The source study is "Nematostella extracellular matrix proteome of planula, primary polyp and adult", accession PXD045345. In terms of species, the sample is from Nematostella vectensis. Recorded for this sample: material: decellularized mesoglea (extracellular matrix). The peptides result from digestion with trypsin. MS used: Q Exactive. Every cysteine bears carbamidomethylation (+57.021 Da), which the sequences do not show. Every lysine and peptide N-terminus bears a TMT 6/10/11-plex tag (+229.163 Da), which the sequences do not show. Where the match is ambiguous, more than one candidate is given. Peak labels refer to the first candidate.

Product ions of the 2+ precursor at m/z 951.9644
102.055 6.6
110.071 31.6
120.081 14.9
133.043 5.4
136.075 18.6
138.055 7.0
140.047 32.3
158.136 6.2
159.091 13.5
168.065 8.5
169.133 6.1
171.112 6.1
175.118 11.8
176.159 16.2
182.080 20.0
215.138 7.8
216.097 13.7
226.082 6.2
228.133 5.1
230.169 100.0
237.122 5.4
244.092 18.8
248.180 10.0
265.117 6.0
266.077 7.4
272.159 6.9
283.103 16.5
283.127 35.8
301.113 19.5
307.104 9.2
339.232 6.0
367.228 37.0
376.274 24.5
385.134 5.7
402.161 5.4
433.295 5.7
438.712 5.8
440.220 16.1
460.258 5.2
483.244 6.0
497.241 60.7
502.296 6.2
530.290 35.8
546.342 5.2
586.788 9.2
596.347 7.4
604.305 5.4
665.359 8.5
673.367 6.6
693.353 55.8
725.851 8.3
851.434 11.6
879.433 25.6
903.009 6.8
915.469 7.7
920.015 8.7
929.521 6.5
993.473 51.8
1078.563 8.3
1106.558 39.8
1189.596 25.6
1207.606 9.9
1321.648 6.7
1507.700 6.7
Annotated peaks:
182.080 y1
283.127 y2
367.228 b1
530.290 b2
693.353 b3
879.433 b4
993.473 b5
1106.558 b6
1207.606 b7
604.305 b7²⁺
1321.648 b8
725.851 b9²⁺
1507.700 b10
265.117 y2-H2O
1189.596 b7-H2O
339.232 a1
502.296 a2
665.359 a3
851.434 a4
1078.563 a6
171.112 internal GI
215.138 internal LT
216.097 internal TN
226.082 internal NE-H2O
228.133 internal NL
244.092 internal NE
272.159 internal GIT
283.103 internal NEG-H2O
301.113 internal NEG
402.161 internal TNEG
102.055 Imm-E
110.071 Imm-H
136.075 Imm-Y
159.091 Imm-W
230.169 intact tag
Proposed sequence: HYYWNLTNEGITY 99%
PTMs: only the fixed ones
Elemental formula: C87[13C]4H124N19[15N]O25
Monoisotopic mass: 1901.9151 Da
Error: -0.4 ppm
Intensity explained: 68%
Backbone bonds with an ion: 12 of 12
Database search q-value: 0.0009
Organism: Nematostella vectensis
Neutral mass: 1901.914 Da
Peptide ends: one end was not made by the enzyme